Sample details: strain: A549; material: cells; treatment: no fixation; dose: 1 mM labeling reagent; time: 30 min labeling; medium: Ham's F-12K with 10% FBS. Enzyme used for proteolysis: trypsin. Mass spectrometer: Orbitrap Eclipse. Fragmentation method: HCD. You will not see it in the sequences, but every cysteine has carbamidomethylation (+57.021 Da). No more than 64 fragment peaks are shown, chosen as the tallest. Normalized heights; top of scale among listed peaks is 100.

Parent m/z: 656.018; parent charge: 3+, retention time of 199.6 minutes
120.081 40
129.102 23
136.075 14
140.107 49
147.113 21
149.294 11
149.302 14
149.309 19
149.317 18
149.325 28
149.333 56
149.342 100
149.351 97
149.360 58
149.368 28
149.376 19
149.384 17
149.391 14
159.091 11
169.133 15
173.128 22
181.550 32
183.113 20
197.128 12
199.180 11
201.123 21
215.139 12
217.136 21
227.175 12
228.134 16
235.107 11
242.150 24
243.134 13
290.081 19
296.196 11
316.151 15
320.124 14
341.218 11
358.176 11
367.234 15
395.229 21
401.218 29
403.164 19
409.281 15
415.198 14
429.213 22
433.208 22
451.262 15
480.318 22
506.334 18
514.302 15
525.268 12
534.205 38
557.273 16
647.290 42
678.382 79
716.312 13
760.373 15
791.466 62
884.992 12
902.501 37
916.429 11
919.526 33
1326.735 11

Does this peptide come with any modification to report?
No, there is none to report.

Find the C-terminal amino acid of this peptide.
Lysine, i.e. K.

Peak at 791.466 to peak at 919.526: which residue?
Subtraction gives 128.060, which matches the residue mass of glutamine (Q) (128.059).

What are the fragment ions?
120.081 [immonium F], 129.102 [y1-H2O], 147.113 [y1], 217.136 [a2], 320.124 [GDF internal], 403.164 [CEI internal], 433.208 [IGDF internal], 451.262 [y8-H2O++], 506.334 [y4], 534.205 [b4], 647.290 [b5], 678.382 [y6], 760.373 [b6], 791.466 [y7], 902.501 [y8-NH3], 916.429 [b8-H2O], 919.526 [y8]

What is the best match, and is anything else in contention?
IMCEILSSLQIGDFLVK - confident, 99%

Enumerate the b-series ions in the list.
b4, b5 and b6.

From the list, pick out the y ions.
y1, y4, y6, y7 and y8.